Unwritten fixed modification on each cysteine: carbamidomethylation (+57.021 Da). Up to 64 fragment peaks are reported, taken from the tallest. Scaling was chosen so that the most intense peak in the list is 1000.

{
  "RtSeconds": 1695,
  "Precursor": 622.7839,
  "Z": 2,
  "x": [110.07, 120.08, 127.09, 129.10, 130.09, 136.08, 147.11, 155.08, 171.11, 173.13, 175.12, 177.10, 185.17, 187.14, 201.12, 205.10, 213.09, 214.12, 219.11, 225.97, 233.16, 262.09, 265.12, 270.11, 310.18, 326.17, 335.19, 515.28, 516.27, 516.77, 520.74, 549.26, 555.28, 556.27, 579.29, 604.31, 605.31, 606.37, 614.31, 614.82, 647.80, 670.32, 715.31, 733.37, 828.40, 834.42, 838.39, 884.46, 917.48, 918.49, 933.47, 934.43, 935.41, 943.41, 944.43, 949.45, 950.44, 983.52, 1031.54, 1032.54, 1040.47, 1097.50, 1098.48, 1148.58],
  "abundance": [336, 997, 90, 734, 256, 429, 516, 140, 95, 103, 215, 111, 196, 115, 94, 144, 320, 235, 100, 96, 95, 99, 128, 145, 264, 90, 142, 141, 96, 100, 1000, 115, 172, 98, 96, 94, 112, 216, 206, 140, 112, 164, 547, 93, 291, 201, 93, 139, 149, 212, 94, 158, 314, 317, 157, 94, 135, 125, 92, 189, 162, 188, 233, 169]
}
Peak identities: 120.08 [imm F], 127.09 [int. GP-CO], 129.10 [y1-H2O+], 130.09 [y1-NH3+], 136.08 [imm Y], 147.11 [y1+], 155.08 [int. GP], 177.10 [a2+], 205.10 [b2+], 213.09 [int. PD], 270.11 [int. GPD], 326.17 [int. PDI], 335.19 [y3+], 520.74 [y9++], 549.26 [y10++], 555.28 [y5+], 715.31 [y6+], 828.40 [y7+], 943.41 [y8+], 1040.47 [y9+], 1097.50 [y10+]
Suggested sequence: FGPDICGYSTK (high, 99%)
Modified residues: only the fixed ones
Elemental formula: C55H81N13O18S
Calculated mass: 1243.5543 Da
Error: -0.9 ppm
Matched intensity: 52%
Backbone bonds with an ion: 8 of 10
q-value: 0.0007
Neutral mass: 1243.553 Da
Cleavage: one end was not made by the enzyme
Order not shown by the fragments: G7-Y8, S9-T10

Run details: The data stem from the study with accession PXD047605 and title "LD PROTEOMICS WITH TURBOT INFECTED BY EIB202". Sample organism: Scophthalmus maximus. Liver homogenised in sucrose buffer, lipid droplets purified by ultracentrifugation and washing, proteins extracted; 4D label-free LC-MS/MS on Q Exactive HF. The sample: material: liver lipid droplets; time: 48 hours post-injection; treatment: PBS injection (control). Protease for the digest: trypsin. Fragmentation was carried out by HCD, with Q Exactive HF as the instrument.